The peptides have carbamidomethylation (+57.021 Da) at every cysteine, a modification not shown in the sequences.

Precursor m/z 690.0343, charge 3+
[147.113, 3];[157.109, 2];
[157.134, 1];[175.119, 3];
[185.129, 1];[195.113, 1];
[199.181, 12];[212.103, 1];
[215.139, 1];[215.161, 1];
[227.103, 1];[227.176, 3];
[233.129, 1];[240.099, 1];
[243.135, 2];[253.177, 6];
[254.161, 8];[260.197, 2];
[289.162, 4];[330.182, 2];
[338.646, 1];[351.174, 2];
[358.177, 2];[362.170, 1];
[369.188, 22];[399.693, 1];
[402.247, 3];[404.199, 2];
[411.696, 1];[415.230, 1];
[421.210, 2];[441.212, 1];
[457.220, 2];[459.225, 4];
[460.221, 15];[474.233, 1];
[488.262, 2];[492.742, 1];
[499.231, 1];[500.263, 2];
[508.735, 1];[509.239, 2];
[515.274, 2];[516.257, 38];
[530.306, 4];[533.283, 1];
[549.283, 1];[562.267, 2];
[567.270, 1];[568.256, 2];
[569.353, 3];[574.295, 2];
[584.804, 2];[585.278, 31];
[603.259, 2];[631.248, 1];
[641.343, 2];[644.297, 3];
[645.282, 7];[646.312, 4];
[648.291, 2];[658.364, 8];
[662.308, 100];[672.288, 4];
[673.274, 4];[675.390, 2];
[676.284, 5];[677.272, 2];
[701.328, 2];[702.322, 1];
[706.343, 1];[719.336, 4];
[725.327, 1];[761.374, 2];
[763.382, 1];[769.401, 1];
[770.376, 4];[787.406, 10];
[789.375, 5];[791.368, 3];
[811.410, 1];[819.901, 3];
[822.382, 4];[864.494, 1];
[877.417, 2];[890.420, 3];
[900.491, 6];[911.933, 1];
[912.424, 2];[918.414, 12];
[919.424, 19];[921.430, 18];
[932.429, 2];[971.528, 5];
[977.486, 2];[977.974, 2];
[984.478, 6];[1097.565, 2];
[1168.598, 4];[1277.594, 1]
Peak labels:
175.119,y1 +R
289.162,y2 +N
402.247,y3 +I
530.306,y4 +Q
658.364,y5 +Q
787.406,y6 +E
900.491,y7 +L
971.528,y8 +A
421.210,b3 +KYE
719.336,b6 +PNS
457.220,b8++ +PP
984.478,b9 +A
492.742,b9++
1097.565,b10 +L
549.283,b10++
1168.598,b11 +A
584.804,b11++
641.343,b12++ +L
157.109,y1-H2O
769.401,y6-H2O
770.376,y6-NH3
701.328,b6-H2O
399.693,b7-H2O++
Best hit: KYEPNSPPALALEQQINR (very high, 99%)
Chemical formula: C91H146N26O29; Error: +3.0 ppm; Matched intensity: 16%; Organism: Ectocarpus siliculosus; Order not fixed by the main ion series: K1-E3, P4-S6

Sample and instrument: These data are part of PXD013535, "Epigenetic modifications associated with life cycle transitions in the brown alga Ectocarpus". The sample was prepared from Ectocarpus siliculosus. Sample details: strain: Ec32; material: histones from isolated nuclei; extract: acid-extracted histones, SDS-PAGE gel band, protease digest. Digestion enzyme: trypsin. Peptides were fragmented with HCD and the spectra were recorded on Q Exactive HF-X.